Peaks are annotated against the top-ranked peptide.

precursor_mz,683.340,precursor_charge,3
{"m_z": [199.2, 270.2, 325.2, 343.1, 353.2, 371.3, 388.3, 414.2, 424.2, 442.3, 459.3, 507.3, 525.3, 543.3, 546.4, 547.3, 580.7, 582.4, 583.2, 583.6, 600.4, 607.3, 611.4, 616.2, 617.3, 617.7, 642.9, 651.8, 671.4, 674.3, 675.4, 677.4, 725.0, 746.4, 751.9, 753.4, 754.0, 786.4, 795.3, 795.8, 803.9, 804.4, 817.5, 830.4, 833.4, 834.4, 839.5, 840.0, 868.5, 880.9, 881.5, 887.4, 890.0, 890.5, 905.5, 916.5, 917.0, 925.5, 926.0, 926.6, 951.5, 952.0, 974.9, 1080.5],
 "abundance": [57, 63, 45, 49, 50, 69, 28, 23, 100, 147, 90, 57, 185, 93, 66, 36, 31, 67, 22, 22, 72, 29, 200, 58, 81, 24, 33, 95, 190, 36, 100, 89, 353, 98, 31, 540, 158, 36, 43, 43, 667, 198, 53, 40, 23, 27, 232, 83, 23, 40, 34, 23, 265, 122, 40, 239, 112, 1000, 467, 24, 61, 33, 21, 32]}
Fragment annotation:
m/z 868.5: y7+
m/z 1080.5: y9+ +PD
m/z 725.0: y12++ +PDR
m/z 753.4: y13++ +G
m/z 803.9: y14++ +T
m/z 839.5: y15++ +A
m/z 890.0: y16++ +T
m/z 925.5: y17++ +A
m/z 974.9: y18++ +V
m/z 199.2: b2+ +VV
m/z 270.2: b3+ +A
m/z 371.3: b4+ +T
m/z 442.3: b5+ +A
m/z 543.3: b6+ +T
m/z 600.4: b7+ +G
m/z 916.5: y17-H2O++
m/z 353.2: b4-H2O+
m/z 424.2: b5-H2O+
m/z 525.3: b6-H2O+
m/z 617.3: b13-H2O++ or y17+++
m/z 677.4: p-H2O+++
Top hit: VVATATGPDRPDALTC[Carbamidomethyl]FTR
Estimated probability: 0.99
PTMs: carbamidomethylation on C16
Molecular formula: C87H142N26O29S
Calculated monoisotopic mass: 2047.0157 Da
Matched intensity: 59%
Bond coverage: 9 of 18
From protein: ACT domain-containing protein (AB1Y20_002612, A0AB34J9J7)
Residues whose order the peaks leave open: P8-R10, P11-D12, A13-R19

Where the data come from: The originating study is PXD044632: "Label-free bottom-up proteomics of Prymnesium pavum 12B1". The specimen is from Prymnesium parvum. Proteolytic enzyme: trypsin. Measured on Orbitrap Fusion (CID). Fragments were measured at unit resolution, so match them within 0.5 m/z.